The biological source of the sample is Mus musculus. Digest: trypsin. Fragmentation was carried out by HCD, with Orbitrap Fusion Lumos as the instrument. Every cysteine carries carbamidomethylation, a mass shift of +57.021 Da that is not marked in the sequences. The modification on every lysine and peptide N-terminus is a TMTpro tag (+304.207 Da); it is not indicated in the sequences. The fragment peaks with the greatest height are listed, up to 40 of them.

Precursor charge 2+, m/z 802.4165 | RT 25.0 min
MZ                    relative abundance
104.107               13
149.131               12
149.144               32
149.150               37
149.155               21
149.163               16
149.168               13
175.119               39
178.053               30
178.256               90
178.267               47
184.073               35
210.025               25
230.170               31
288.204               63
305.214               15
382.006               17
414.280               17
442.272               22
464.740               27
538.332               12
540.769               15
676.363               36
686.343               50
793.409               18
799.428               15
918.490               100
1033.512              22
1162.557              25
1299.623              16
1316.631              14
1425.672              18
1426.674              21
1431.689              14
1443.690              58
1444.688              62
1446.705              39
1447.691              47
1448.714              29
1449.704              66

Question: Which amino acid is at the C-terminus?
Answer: Arginine (R).

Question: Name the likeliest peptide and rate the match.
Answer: HEDLETSAELR
Estimated probability: 99%

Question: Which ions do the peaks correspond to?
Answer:
y8+	918.490
y2+	288.204
b3+	686.343
y1+	175.119
y6+	676.363
b5++	464.740
y10+	1162.557
b1+	442.272
y9+	1033.512
precursor-H2O++	793.409
a1+	414.280
b4+	799.428
whole tag	305.214
b9+	1316.631

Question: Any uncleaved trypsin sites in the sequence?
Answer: The peptide contains none.